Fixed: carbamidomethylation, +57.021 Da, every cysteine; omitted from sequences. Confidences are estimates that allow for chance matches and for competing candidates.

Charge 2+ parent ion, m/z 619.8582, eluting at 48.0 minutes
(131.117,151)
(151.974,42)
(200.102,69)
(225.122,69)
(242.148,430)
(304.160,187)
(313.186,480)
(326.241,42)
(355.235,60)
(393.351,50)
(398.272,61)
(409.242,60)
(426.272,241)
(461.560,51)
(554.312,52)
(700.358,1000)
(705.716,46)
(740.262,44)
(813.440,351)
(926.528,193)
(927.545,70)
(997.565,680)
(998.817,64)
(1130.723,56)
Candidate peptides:
1. IQALIPALDER: 0.99
Molecular formula: C55H95N15O17
Matched intensity: 85%
Protein: Cyclin-H (cyh-1, A0A7R9SUL6)
Residues: 297-307
Organism: Caenorhabditis elegans
Order not fixed by the main ion series: I1-Q2, P6-D9, E10-R11
Ion assignments: internal-QA 200.102, b2-NH3 225.122, b2 242.148, y2 304.160, b3 313.186, a4 398.272, b4-NH3 409.242, b4 426.272, y10-H2O++ 554.312, y6 700.358, y7 813.440, y8 926.528, y9 997.565

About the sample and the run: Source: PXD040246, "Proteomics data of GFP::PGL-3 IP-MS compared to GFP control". The sample was obtained from Caenorhabditis elegans. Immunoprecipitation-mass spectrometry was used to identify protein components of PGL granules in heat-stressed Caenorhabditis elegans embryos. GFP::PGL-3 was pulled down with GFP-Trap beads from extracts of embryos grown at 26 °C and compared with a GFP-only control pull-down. Proteolysis was carried out with trypsin. Fragmentation by HCD; spectra measured on Orbitrap Exploris 480.